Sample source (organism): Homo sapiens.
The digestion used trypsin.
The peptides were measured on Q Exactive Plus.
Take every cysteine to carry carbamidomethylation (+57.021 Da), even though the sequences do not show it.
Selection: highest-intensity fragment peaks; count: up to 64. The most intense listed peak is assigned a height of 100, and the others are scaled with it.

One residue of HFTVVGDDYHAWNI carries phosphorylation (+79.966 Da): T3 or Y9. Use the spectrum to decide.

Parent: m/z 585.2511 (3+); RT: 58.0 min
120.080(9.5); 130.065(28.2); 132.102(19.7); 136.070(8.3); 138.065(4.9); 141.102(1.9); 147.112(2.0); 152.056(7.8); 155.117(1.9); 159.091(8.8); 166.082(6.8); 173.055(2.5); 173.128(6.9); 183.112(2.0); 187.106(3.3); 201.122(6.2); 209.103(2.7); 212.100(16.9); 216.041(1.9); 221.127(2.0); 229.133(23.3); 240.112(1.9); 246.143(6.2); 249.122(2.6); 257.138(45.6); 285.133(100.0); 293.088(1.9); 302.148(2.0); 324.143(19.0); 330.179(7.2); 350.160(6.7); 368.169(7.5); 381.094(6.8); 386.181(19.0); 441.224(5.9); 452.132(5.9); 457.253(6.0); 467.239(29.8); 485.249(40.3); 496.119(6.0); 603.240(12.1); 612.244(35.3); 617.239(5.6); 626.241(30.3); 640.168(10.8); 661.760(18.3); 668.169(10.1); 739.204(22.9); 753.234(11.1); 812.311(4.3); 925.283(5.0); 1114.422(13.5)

The site is Y9, and the peptide is written HFTVVGDDY(ph)HAWNI. b3 at 386.181 and b4 at 485.249: consistent with Y9, not with T3.

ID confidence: 0.99
Annotated peaks:
285.133 → b2
257.138 → a2
485.249 → b4
626.241 → b10^2
467.239 → b4-H2O
132.102 → y1
386.181 → b3
661.760 → b11^2
1114.422 → b9
120.080 → imm. F
159.091 → imm. W
368.169 → b3-H2O
173.128 → int(TV-CO)
381.094 → int(Y(ph)H)
246.143 → y2
201.122 → int(TV)
496.119 → int(DY(ph)H)
457.253 → a4
452.132 → int(Y(ph)HA)
617.239 → b10-H2O^2
209.103 → int(HA)
249.122 → int(FT)
173.055 → int(GD)
183.112 → int(TV-H2O)
221.127 → int(FT-CO)
216.041 → imm. Y(ph)